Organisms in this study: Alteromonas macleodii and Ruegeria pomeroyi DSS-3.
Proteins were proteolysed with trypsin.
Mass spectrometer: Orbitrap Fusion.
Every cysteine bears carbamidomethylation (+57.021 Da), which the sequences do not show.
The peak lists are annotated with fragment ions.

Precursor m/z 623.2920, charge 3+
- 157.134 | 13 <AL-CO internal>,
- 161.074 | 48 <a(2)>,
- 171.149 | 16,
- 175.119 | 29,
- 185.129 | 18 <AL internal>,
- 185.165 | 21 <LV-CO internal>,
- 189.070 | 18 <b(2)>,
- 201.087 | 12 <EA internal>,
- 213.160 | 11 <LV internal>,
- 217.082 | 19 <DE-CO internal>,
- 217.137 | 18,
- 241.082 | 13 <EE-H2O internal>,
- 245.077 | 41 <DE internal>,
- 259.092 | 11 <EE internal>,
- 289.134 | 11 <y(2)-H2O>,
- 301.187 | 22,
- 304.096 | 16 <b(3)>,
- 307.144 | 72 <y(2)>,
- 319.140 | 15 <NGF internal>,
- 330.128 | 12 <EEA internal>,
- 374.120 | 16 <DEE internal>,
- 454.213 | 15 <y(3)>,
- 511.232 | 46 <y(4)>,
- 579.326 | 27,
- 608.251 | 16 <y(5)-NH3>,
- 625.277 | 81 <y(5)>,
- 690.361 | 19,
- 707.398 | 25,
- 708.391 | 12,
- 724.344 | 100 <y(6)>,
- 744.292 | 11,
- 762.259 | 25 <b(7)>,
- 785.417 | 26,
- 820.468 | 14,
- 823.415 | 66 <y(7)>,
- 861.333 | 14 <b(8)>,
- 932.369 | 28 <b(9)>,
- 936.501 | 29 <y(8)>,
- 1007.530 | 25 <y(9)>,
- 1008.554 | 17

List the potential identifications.
GMDEEEAVALVVNGFCK (0.99)